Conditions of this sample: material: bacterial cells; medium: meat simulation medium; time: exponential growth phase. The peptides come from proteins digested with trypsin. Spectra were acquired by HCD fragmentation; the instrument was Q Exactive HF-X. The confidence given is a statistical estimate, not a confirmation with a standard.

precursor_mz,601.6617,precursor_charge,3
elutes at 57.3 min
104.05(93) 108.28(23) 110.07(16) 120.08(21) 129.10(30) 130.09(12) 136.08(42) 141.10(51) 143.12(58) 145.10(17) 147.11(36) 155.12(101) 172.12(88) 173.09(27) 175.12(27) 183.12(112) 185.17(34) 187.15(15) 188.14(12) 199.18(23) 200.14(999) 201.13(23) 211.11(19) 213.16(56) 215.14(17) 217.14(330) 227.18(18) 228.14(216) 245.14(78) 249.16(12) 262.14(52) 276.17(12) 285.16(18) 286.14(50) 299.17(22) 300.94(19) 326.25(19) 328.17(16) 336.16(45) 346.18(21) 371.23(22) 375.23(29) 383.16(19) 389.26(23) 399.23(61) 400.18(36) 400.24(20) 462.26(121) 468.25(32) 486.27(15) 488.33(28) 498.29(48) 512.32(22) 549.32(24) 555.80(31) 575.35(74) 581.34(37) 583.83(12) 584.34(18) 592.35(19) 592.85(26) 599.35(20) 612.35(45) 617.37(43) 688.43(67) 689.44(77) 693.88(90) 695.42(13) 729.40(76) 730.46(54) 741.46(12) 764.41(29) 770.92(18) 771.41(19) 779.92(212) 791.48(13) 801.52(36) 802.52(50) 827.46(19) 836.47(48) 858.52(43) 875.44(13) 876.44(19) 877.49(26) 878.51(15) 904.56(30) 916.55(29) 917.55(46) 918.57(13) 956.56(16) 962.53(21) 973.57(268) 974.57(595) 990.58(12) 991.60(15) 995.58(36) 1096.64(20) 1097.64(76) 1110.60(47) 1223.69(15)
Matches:
  MLTAYIDHQIEVLTR | high
Molecular formula: C80H131N21O24S
Theoretical neutral mass: 1801.9397 Da
Share of listed intensity explained: 27%
Bonds covered: 14 of 14
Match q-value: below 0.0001
Taxon: Carnobacterium divergens
Order not shown by the fragments: none
Peak annotations: 104.05 [imm M]; 110.07 [imm H]; 136.08 [imm Y]; 175.12 [y1]; 217.14 [a2]; 245.14 [b2]; 276.17 [y2]; 328.17 [b3-H2O]; 336.16 [internal TAY]; 346.18 [b3]; 389.26 [y3]; 488.33 [y4]; 498.29 [y8++]; 555.80 [y9++]; 612.35 [y10++]; 617.37 [y5]; 693.88 [y11++]; 729.40 [y12++]; 730.46 [y6]; 764.41 [b13++]; 770.92 [y13-H2O++]; 771.41 [y13-NH3++]; 779.92 [y13++]; 827.46 [y14-H2O++]; 836.47 [y14++]; 858.52 [y7]; 995.58 [y8]; 1110.60 [y9]; 1223.69 [y10]
Likely also present: NIGDIIISIDK (2+, m/z 600.85): 147.11 [y1]; 228.14 [b2]; 262.14 [y2]; 285.16 [b3]; 375.23 [y3]; 462.26 [y4]; 575.35 [y5]; 688.43 [y6]; 801.52 [y7]; 916.55 [y8]; 973.57 [y9]